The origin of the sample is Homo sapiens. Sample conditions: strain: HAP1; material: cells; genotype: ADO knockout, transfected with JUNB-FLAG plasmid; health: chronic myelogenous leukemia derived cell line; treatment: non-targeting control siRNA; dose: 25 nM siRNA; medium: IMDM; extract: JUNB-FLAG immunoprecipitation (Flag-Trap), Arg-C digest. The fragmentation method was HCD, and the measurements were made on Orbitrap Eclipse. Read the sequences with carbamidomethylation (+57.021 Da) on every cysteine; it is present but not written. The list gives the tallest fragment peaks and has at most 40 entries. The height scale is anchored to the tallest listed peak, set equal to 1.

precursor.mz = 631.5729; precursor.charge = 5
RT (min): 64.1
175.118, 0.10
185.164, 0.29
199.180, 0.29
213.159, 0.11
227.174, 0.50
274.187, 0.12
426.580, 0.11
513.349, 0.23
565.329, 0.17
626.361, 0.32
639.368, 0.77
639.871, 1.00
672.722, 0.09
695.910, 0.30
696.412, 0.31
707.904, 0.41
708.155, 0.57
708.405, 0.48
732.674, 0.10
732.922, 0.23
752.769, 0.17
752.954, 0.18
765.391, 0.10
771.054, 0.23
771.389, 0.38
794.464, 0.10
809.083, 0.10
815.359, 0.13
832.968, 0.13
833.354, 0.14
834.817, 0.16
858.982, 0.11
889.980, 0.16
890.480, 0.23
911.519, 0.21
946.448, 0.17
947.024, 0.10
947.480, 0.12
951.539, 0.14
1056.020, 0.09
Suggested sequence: ILVPTQFVGAIIGKEGLTIKNITKQTQSR, probability 90%
PTMs: none
Molecular formula: C142H245N39O41
Mass error: -0.1 ppm
Share of listed intensity explained: 16%
Cleavages seen: 7 of 28
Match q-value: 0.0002
Source protein: Insulin-like growth factor 2 mRNA-binding protein 2 (IGF2BP2, Q9Y6M1)
Residues: 198-226
Organism: Homo sapiens
Precursor neutral mass: 3152.828 Da
Stretches of unproven order: V3-Q6, F7-V8, G9-I12, G13-K14, G16-S28
Marked peaks:
  175.12 y1
  199.18 a2
  227.17 b2
  752.77 y21^3
  794.46 y14^2
  834.82 y23^3
  858.98 y15^2
  951.54 y17^2